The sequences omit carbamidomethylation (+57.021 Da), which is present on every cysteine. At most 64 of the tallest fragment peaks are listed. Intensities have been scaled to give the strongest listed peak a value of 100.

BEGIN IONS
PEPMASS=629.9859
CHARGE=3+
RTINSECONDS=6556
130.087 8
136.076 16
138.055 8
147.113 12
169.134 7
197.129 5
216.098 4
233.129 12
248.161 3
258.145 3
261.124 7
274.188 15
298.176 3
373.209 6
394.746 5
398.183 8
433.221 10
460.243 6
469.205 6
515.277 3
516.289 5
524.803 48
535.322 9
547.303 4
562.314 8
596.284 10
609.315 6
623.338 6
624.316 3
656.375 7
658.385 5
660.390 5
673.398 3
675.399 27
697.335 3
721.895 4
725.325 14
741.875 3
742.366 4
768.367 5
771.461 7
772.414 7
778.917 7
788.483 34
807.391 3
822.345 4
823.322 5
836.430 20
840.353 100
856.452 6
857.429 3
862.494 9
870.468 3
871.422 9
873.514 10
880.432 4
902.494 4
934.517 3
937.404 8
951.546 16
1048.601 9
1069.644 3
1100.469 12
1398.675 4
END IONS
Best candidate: RFEYEDPYLIRMQK
Assignment confidence: 0.99
Close rivals: none found
Mods: none | Molecular formula: C86H130N22O24S | Monoisotopic mass: 1886.9349 Da | Precursor mass error: +0.5 ppm | Intensity explained: 66% | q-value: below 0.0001 | Protein: Cytochrome P450 2D10 (Cyp2d10, P24456) | Protein positions: 197-210
Ions assigned:
| m/z | ion |
|---|---|
| 130.087 | y1-NH3 |
| 136.076 | imm(Y) |
| 147.113 | y1 |
| 233.129 | int PY-CO |
| 258.145 | y2-NH3 |
| 261.124 | int PY |
| 394.746 | y6++ |
| 433.221 | b3 |
| 469.205 | b7++ |
| 516.289 | y8-NH3++ |
| 524.803 | y8++ |
| 562.314 | y4 |
| 596.284 | b4 |
| 624.316 | precursor-NH3+++ |
| 675.399 | y5 |
| 697.335 | a5 |
| 725.325 | b5 |
| 741.875 | b11++ |
| 771.461 | y6-NH3 |
| 788.483 | y6 |
| 807.391 | b12++ |
| 822.345 | b6-H2O |
| 823.322 | b6-NH3 |
| 840.353 | b6 |
| 871.422 | b13++ |
| 934.517 | y7-NH3 |
| 937.404 | b7 |
| 951.546 | y7 |
| 1048.601 | y8 |
| 1100.469 | b8 |

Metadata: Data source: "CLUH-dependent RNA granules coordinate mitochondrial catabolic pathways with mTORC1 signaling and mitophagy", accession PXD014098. The sample was obtained from Mus musculus. Sample conditions: material: primary hepatocytes; genotype: liver-specific Cluh knockout. The digest was prepared with trypsin. MS2 spectra: HCD, acquired on Q Exactive.